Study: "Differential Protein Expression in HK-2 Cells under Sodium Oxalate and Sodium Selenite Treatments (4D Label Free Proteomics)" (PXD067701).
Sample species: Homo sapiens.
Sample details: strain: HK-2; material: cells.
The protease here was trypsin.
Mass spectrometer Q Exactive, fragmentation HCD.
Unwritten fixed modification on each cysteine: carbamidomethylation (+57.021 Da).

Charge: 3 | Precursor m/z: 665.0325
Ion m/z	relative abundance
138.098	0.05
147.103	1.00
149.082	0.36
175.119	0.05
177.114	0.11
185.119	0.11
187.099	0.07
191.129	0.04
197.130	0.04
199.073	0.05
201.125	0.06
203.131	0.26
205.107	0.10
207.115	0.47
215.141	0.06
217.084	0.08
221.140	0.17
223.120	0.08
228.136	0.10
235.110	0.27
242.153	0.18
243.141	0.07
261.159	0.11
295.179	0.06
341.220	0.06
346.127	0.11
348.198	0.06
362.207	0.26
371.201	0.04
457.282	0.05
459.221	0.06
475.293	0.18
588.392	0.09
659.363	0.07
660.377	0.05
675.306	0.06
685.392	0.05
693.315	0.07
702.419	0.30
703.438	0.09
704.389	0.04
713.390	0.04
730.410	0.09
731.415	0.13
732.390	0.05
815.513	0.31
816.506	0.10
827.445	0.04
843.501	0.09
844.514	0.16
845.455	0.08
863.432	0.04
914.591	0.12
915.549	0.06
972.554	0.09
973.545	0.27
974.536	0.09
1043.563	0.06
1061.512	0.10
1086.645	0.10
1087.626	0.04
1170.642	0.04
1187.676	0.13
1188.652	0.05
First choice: SFLSEELGSEVLNLLTNK
Probability correct: 0.99
Calculated mass: 1992.0415 Da
Mass error: +17.1 ppm
Explained intensity: 35%
Backbone bonds with an ion: 11 of 17
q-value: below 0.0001
Taxon: Homo sapiens
Ion assignments:
207.115	a2
235.110	b2
261.159	y2
341.220	int LNL
346.127	int SEE
348.198	b3
362.207	y3
457.282	y4-H2O
475.293	y4
659.363	p-NH3³⁺
675.306	b6-H2O
685.392	y6-NH3
693.315	b6
702.419	y6
815.513	y7
863.432	b8
914.591	y8
1170.642	y11-NH3
1187.676	y11